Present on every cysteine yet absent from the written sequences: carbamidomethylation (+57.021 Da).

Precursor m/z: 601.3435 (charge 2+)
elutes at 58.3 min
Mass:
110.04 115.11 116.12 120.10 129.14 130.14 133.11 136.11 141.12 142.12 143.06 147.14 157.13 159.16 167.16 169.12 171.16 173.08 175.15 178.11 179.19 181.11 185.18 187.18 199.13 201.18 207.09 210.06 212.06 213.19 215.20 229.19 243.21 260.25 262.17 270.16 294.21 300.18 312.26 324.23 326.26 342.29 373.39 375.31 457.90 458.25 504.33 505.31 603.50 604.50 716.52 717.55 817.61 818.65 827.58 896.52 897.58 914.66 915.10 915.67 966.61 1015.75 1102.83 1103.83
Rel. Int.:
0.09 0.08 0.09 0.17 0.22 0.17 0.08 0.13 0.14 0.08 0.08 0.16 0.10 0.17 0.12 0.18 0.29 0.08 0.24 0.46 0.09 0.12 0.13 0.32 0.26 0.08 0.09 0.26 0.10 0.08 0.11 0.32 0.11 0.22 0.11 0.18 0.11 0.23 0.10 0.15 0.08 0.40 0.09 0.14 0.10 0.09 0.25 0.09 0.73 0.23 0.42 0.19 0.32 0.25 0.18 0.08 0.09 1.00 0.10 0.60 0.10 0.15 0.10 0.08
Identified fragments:
y8: 914.66
y5: 603.50
y6: 716.52
y7: 817.61
b2: 187.18
y4: 504.33
y1: 175.15
y5 isotope: 604.50
a3: 260.25
y6 isotope: 717.55
b3-H2O: 270.16
b8: 827.58
b2-H2O: 169.12
a2: 159.16
y9: 1015.75
y3: 375.31
y2: 262.17
y1-H2O: 157.13
y10: 1102.83
y8^2: 457.90
y8-NH3: 897.58
y4 isotope: 505.31
y10 isotope: 1103.83
y8-H2O: 896.52
Possible identities:
  VSTPTLVEISR (0.99)
Molecular formula: C52H92N14O18 | Theoretical neutral mass: 1200.6714 Da | Precursor error: +0.9 ppm | Intensity explained: 47% | Bonds covered: 10 of 10 | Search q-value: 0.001 | Precursor neutral mass: 1200.672 Da | Peptide ends: one end was not made by the enzyme | Order not shown by the fragments: none

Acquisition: Enzyme used for proteolysis: trypsin. For these spectra the fragmentation method was HCD. Fragments were measured at unit resolution, so match them within 0.5 m/z.